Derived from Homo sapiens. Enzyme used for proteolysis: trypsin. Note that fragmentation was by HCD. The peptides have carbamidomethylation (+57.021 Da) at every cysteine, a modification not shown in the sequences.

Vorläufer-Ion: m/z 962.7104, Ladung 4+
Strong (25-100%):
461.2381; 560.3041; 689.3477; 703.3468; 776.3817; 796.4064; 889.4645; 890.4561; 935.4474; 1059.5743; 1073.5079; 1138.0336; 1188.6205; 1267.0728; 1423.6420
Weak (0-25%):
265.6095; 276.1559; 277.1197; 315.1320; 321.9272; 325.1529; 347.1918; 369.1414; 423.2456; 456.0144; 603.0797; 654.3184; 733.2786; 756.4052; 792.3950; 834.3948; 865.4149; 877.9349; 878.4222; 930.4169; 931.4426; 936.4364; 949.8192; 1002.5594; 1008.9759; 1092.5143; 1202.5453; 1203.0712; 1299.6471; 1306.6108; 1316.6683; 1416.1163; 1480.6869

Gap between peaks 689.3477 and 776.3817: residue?
It works out to 87.0340, which fits serine (S) (residue mass 87.0320).

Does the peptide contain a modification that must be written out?
The answer is no.

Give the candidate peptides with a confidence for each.
LRYTEEGKDVDVSVYDFEEEQQEGLLSEVNAEK - high

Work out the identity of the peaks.
y2 (276.16); int. FE (277.12); int. QEG (315.13); y3 (347.19); y4 (461.24); y5 (560.30); y6 (689.35); b12^2 (703.35); y7 (776.38); b6 (792.40); b14^2 (796.41); b15^2 (877.93); y8 (889.46); b23^3 (930.42); b16^2 (935.45); y9 (1002.56); b17^2 (1008.98); y10 (1059.57); b18^2 (1073.51); b9 (1092.51); b19^2 (1138.03); y11 (1188.62); b20^2 (1202.55); y12-NH3 (1299.65); b11 (1306.61); y12 (1316.67); b24^2 (1423.64)

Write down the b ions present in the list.
b6, b9, b11, b12, b14, b15, b16, b17, b18, b19, b20, b23 and b24.

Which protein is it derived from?
Transcriptional repressor CTCF (CTCF, P49711), residues 212 to 244.

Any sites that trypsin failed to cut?
Yes: after R2 and K8 (2 in all).